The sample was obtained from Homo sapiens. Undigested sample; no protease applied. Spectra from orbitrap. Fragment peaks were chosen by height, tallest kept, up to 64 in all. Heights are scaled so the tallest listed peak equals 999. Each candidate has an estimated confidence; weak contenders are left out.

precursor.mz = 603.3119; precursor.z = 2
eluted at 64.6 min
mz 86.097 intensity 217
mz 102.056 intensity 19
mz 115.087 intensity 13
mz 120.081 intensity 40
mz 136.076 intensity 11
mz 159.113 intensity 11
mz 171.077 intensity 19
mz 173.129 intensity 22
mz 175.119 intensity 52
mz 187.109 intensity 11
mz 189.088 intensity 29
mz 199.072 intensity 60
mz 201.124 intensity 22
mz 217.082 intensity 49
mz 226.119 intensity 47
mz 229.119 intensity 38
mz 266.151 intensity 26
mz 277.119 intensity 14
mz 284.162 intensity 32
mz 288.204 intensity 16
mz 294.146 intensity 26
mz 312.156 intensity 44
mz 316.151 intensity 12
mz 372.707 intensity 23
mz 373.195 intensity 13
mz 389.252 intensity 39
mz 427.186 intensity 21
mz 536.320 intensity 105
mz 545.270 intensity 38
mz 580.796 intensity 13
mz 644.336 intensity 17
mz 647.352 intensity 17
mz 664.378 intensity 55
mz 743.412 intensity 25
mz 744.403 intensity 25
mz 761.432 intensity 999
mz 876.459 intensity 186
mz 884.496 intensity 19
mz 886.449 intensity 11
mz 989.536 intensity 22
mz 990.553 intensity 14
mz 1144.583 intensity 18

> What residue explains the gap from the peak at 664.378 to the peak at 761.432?
A gap of 97.054 fits proline (P), residue mass 97.053.

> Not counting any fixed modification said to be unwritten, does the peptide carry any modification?
No modifications to list.

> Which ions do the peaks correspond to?
175.119 y1 +R, 288.204 y2 +I, 389.252 y3 +T, 536.320 y4 +F, 664.378 y5 +Q, 761.432 y6 +P, 876.459 y7 +D, 989.536 y8 +I, 217.082 b2 +ES, 647.352 y5-NH3, 744.403 y6-NH3, 372.707 y6-NH3²⁺, 199.072 b2-H2O, 312.156 b3-H2O, 427.186 b4-H2O, 102.056 a1, 189.088 a2, 173.129 SI-CO internal, 201.124 SI internal, 226.119 PQ internal, 229.119 ID internal, 316.151 SID internal, 86.097 Imm-L/I, 120.081 Imm-F

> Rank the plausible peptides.
ESIDPQFTIR
Probability: 99%

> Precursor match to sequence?
The calculated value is m/z 603.3117, and the resulting error is +0.4 ppm.